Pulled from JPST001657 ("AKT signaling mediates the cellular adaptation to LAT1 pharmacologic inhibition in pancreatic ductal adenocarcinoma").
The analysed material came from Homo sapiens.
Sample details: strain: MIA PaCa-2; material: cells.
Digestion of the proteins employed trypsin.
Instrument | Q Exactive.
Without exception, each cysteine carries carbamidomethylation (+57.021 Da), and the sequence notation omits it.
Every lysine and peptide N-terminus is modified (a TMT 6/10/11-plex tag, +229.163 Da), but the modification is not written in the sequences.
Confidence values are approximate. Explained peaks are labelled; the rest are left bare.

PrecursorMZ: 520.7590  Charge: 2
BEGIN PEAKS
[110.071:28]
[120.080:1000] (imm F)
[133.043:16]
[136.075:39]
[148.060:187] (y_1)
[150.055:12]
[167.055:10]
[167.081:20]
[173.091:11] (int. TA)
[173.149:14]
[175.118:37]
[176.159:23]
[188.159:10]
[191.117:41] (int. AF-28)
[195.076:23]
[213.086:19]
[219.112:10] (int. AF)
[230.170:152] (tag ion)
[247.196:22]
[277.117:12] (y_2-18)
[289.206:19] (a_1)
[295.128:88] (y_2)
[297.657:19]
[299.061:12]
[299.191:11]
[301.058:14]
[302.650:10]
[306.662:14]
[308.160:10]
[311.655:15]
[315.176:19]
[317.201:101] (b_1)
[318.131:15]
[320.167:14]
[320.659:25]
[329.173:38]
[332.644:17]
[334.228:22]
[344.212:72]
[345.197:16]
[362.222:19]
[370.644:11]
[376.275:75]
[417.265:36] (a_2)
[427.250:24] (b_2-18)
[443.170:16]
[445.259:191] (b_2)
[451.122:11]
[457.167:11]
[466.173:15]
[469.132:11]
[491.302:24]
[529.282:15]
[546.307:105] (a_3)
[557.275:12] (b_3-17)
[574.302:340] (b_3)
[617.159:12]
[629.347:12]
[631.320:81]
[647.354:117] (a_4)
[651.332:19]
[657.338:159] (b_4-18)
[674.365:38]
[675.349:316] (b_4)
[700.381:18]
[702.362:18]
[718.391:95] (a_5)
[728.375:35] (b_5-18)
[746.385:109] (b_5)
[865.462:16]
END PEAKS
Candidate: SQETAFE - secure
Modifications: only the fixed ones
Precursor error: +0.9 ppm
Share of listed intensity explained: 75%
Species: Homo sapiens
Precursor neutral mass: 1039.503 Da
Residues whose order the peaks leave open: none